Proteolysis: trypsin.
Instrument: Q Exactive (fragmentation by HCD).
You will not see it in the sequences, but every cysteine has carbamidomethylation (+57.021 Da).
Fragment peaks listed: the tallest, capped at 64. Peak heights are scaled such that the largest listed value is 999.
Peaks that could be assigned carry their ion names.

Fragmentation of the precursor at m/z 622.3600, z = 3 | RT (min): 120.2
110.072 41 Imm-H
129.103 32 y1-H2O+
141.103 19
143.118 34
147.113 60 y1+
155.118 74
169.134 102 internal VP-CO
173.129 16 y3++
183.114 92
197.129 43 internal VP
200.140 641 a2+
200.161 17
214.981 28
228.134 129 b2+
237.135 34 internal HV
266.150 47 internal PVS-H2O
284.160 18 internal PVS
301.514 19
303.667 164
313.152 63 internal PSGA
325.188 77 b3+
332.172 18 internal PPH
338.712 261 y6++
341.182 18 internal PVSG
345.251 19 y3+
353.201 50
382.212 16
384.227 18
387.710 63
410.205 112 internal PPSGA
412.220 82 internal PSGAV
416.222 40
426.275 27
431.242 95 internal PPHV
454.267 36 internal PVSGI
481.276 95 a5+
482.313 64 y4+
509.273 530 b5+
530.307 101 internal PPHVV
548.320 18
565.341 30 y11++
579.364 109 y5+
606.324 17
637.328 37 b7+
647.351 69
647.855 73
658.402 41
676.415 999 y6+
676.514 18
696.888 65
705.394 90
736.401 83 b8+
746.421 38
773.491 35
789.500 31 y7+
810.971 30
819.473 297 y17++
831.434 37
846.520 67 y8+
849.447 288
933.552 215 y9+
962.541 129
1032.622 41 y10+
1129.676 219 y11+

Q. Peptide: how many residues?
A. It contains 19 residues.

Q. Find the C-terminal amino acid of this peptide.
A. Lysine (K)

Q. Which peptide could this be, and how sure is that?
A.
1. NLPPSGAVPVSGIPPHVVK: 0.99

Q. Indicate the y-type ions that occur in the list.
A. y1, y3, y4, y5, y6, y7, y8, y9, y10, y11 and y17.

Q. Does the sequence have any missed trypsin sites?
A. No, none.